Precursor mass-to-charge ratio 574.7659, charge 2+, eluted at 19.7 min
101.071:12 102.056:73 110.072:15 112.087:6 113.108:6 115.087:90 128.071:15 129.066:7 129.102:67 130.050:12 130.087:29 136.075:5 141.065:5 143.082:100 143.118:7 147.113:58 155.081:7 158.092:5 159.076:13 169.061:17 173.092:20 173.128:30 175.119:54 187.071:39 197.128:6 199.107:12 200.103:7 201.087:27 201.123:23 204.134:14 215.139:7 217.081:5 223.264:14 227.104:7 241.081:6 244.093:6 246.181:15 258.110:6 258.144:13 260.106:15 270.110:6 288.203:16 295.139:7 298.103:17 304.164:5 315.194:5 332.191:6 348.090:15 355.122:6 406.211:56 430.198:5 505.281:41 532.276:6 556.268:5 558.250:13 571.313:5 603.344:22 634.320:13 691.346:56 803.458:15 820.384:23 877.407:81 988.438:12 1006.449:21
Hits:
- AAEGEGEVC[+57.0215]VK (0.99)
Modified residues: carbamidomethylation on C9; Molecular formula: C46H77N13O19S; Explained intensity: 66%; Backbone bonds with an ion: 9 of 10; Source protein: Long-chain-fatty-acid--CoA ligase 1 (ACSL1, P33121); Residues whose order the peaks leave open: none
Interpreted peaks: 143.082: b2 | 115.087: a2 | 877.407: y8 | 102.056: immonium E | 129.102: y1-H2O | 147.113: y1 | 691.346: y6 | 406.211: y3 | 505.281: y4 | 187.071: EG internal | 130.087: y1-NH3 | 201.087: AE internal | 820.384: y7 | 1006.449: y9 | 173.092: AE-CO internal | 169.061: EG-H2O internal | 246.181: y2 | 260.106: VC[+57.0215] internal | 159.076: EG-CO internal | 634.320: y5 | 988.438: y9-H2O | 244.093: GEG internal | 258.110: AEG internal | 430.198: y8-H2O^2+

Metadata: The sample is from Homo sapiens. Sample conditions: material: liver tissue; method: LC-MS/MS, Q Exactive HF. The fragments were produced by HCD.